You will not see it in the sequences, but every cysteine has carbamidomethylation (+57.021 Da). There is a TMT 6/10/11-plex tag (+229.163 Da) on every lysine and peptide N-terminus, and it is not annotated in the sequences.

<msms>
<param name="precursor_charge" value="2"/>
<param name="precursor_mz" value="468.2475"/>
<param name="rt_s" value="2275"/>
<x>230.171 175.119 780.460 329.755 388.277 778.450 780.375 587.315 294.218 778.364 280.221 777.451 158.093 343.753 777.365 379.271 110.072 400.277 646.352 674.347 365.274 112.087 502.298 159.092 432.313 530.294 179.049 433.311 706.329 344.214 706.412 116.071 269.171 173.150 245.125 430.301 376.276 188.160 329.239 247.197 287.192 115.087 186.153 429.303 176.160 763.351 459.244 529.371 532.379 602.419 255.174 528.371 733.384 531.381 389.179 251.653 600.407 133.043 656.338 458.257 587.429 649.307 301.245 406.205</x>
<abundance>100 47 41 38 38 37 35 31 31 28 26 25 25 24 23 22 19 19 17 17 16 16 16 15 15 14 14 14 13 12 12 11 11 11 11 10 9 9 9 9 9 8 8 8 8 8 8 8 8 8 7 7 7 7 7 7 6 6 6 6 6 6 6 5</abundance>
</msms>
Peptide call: GGWGSSR
P(correct): 98%
PTMs: only the fixed ones; Cleavages seen: 6 of 6; From protein: ATP-dependent RNA helicase DED1 (DED1, P06634); Residues: 565-571; Organism: Saccharomyces cerevisiae; Peptide ends: one end was not made by the enzyme; Residues the ladder does not order: none
Identified fragments: {"112.087": "immonium R-NH3", "158.093": "y1-NH3", "159.092": "immonium W", "175.119": "y1", "230.171": "tag ion", "245.125": "y2-NH3", "287.192": "b1", "344.214": "b2", "389.179": "y4-NH3", "406.205": "y4", "459.244": "p-H2O++", "502.298": "a3", "530.294": "b3", "587.315": "b4", "646.352": "a5", "649.307": "y6", "656.338": "b5-H2O", "674.347": "b5"}

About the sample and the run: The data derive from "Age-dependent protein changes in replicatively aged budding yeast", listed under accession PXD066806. Sample origin: Saccharomyces cerevisiae. Sample conditions: strain: BY4743 (diploid); material: isolated nuclei. Enzyme: trypsin. The measurements were made on Q Exactive.